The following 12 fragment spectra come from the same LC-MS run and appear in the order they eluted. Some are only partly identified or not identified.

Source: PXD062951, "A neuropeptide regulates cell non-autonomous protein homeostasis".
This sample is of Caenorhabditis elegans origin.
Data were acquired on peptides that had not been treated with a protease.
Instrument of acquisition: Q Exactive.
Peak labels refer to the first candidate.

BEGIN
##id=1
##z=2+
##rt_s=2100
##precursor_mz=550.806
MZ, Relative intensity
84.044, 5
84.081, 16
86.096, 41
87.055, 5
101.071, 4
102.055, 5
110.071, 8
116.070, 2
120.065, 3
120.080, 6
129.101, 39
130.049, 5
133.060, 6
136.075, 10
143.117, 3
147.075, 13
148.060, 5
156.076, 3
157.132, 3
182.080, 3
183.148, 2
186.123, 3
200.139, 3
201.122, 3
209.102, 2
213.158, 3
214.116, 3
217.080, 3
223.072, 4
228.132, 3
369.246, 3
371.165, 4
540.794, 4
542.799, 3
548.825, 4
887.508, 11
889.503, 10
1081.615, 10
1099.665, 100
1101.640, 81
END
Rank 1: no confident match

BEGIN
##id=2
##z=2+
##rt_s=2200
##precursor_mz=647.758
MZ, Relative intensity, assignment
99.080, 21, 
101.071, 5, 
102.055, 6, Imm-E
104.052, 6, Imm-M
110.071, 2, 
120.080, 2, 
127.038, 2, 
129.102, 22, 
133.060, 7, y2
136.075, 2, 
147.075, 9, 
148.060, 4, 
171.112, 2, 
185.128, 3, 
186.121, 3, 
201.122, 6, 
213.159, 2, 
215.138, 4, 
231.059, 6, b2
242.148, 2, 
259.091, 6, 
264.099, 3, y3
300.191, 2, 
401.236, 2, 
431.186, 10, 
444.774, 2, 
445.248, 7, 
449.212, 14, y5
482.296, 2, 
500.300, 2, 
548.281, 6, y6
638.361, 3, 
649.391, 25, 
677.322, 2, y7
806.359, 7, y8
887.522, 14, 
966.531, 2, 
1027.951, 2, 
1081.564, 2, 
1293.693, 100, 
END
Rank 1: DDEEEEVGKMGG
Confidence: confident, 99%
Elemental formula: C50H79N13O25S
Calculated mass: 1293.5031 Da
Cleavages seen: 7 of 11

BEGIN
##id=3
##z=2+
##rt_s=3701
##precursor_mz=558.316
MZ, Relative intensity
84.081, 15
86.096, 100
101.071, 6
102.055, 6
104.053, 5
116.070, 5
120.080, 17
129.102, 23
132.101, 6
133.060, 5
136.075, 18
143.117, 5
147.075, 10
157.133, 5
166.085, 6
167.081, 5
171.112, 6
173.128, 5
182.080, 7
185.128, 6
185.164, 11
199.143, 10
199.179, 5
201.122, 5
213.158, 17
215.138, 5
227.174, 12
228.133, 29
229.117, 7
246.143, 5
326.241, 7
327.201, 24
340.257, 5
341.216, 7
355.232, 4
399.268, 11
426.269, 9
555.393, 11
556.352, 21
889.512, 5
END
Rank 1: none found

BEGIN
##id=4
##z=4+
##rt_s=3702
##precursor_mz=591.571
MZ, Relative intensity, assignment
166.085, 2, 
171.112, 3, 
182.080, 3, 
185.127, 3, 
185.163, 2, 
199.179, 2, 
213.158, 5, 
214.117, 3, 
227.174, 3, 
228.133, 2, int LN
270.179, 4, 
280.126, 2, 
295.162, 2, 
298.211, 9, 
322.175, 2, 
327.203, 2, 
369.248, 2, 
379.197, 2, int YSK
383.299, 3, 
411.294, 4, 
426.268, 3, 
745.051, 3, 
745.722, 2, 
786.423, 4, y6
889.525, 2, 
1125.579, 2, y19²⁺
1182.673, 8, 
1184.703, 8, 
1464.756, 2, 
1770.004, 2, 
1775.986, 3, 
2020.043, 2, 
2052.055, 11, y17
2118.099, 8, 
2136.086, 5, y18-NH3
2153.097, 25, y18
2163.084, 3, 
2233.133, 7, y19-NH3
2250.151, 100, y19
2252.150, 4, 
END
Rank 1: IPTSYSKSKMLNNIFKQIHN
Confidence: fairly confident, 90%
Elemental formula: C106H171N29O30S
Calculated mass: 2362.2467 Da
Cleavages seen: 4 of 19

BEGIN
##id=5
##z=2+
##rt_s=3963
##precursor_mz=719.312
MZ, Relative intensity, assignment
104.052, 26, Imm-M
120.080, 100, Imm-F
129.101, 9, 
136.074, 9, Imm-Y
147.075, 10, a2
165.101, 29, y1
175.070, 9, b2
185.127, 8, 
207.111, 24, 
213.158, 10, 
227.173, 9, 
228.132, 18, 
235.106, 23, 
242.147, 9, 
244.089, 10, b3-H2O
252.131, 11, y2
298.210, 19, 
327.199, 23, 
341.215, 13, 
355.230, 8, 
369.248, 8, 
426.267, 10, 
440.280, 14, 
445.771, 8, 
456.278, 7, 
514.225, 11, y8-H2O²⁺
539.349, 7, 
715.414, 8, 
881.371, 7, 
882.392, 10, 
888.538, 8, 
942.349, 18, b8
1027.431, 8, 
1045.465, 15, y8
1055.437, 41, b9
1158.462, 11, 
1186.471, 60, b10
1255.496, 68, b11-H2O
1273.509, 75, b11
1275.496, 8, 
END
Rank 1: SSSMYDRDIMSF-[-0.9840]
Confidence: fairly confident, 95%
Elemental formula: C60H92N16O21S2
Calculated mass: 1436.6064 Da
Cleavages seen: 6 of 11

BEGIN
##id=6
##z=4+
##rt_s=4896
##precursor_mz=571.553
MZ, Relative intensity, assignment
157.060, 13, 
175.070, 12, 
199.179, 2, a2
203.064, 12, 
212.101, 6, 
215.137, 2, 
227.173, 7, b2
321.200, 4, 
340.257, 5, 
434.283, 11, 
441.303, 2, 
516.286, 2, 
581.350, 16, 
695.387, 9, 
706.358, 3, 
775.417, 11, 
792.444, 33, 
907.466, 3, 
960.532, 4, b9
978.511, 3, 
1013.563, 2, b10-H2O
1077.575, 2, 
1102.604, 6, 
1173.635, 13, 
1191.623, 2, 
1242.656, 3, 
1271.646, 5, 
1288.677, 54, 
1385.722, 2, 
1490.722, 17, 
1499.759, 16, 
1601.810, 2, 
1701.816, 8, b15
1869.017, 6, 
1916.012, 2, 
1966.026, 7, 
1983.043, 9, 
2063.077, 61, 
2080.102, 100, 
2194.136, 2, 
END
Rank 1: ILTAELFATAWFYCAHKLGK
Confidence: tentative, 45%

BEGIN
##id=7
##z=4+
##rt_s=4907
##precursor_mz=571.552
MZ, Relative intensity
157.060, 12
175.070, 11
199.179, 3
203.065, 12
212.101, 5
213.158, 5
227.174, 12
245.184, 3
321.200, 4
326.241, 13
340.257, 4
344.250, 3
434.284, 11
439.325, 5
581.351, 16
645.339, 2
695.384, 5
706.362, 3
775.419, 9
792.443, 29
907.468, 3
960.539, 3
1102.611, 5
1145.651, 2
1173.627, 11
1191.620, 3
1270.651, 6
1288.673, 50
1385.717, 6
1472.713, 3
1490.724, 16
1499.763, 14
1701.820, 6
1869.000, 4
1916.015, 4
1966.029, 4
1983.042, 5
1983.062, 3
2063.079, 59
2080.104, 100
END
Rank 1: none found

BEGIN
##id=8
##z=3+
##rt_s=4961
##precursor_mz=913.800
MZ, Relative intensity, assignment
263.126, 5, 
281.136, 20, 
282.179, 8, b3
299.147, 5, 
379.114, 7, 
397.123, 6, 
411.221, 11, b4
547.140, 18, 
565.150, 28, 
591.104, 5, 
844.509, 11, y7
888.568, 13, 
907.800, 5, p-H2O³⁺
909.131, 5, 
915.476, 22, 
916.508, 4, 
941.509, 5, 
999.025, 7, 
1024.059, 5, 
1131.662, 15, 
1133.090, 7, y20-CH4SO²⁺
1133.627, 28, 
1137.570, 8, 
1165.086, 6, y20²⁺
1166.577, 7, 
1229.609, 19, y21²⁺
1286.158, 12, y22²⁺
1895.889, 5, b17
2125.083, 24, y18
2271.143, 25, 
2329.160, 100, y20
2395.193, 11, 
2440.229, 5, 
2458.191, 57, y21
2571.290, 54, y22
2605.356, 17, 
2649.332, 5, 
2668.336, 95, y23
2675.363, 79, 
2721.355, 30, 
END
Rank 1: APLEGFEDM[+15.9949]SGFLRTIDGIQKPRF-[-0.9840]
Confidence: fairly confident, 90%
Elemental formula: C123H191N33O36S
Calculated mass: 2738.3850 Da
Cleavages seen: 6 of 23

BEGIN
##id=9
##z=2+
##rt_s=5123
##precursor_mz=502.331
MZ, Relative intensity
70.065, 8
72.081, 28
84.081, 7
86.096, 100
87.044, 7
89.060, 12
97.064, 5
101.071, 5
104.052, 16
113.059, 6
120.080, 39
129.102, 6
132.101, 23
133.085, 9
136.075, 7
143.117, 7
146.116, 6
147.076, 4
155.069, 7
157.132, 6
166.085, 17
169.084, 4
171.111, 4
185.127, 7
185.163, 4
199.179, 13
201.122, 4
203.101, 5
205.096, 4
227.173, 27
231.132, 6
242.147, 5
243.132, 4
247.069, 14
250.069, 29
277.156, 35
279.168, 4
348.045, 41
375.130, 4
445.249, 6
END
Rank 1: no confident match

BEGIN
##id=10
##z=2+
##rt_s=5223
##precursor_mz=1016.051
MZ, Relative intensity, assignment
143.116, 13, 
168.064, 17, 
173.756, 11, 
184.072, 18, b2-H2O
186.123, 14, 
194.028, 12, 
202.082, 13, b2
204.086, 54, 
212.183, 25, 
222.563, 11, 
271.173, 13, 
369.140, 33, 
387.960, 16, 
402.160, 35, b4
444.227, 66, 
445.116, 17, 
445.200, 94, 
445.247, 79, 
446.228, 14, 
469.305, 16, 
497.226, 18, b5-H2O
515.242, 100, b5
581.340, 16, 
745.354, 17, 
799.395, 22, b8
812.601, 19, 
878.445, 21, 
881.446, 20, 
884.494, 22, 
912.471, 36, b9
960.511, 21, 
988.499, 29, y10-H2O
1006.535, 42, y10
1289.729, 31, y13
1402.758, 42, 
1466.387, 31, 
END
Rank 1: SNAELINGLIGM[+15.9949]DLGKLSAV
Confidence: fairly confident, 90%
Elemental formula: C87H151N23O30S
Calculated mass: 2030.0718 Da
Cleavages seen: 7 of 19

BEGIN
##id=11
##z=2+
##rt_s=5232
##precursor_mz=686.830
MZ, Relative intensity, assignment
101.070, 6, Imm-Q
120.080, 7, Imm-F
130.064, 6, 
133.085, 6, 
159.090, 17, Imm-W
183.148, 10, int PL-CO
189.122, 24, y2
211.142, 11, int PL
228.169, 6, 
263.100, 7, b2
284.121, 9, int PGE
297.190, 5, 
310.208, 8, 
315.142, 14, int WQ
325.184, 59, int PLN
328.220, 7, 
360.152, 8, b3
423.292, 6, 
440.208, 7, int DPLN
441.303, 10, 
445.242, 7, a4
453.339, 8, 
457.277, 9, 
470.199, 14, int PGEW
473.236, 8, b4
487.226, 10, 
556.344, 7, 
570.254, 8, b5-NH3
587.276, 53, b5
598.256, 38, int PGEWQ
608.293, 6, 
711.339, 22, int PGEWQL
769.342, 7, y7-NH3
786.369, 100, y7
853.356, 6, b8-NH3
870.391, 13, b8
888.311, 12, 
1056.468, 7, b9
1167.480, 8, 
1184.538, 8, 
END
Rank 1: FDPLNPGEWQLG
Confidence: confident, 98%
Elemental formula: C64H89N15O19
Calculated mass: 1371.6459 Da
Cleavages seen: 7 of 11

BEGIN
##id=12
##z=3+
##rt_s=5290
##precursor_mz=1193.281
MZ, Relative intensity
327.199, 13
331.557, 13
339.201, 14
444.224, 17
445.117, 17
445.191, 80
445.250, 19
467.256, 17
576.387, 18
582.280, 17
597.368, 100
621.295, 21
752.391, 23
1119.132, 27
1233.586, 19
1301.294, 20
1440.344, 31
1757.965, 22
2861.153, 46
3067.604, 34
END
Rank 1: no reliable match